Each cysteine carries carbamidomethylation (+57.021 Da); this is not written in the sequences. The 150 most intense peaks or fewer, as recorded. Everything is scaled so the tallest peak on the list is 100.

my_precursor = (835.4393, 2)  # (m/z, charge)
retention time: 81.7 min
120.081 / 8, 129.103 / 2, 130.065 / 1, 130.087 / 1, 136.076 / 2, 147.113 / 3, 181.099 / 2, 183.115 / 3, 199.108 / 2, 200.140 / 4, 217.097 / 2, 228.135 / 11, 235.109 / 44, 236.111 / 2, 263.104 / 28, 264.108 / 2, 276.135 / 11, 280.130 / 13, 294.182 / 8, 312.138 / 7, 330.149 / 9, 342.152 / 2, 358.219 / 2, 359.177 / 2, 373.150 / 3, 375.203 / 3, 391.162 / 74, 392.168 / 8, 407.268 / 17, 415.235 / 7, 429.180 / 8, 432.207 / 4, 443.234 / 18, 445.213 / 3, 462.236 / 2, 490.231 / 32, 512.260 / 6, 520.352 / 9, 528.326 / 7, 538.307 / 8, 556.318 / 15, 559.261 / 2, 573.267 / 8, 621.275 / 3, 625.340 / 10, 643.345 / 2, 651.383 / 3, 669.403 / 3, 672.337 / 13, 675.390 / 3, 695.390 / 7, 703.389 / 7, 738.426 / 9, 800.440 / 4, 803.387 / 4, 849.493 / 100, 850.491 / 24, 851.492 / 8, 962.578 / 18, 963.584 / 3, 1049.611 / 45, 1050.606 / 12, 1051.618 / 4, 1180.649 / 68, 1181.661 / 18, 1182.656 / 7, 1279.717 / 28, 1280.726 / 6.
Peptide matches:
- DFQVMSIPTMILFK [99%]
Modified residues: none
Chemical formula: C78H124N16O20S2
Precursor error: +1.3 ppm
Matched intensity: 84%
Bonds covered: 10 of 13
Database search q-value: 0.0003
Order not shown by the fragments: D1-F2, P8-M10
Labelled peaks:
120.081 immonium F
129.103 y1-H2O
130.087 y1-NH3
147.113 y1
181.099 int. PT-H2O
199.108 int. PT
200.140 int. QV-CO
228.135 int. QV
235.109 a2
236.111 a2 iso1
263.104 b2
264.108 b2 iso1
276.135 int. FQ
294.182 y2
312.138 int. PTM-H2O
330.149 int. PTM
358.219 int. MIL
359.177 int. QVM
373.150 b3-H2O
375.203 int. FQV
391.162 b3
392.168 b3 iso1
407.268 y3
443.234 int. IPTM
462.236 a4
490.231 b4
520.352 y4
556.318 int. PTMIL
621.275 b5
695.390 y12-H2O 2+
703.389 int. PTMILF
849.493 y7
850.491 y7 iso1
851.492 y7 iso2
962.578 y8
963.584 y8 iso1
1049.611 y9
1050.606 y9 iso1
1051.618 y9 iso2
1180.649 y10
1181.661 y10 iso1
1182.656 y10 iso2
1279.717 y11
1280.726 y11 iso1

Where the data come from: Digestion enzyme: trypsin. Fragmentation was carried out by HCD, with Q Exactive as the instrument.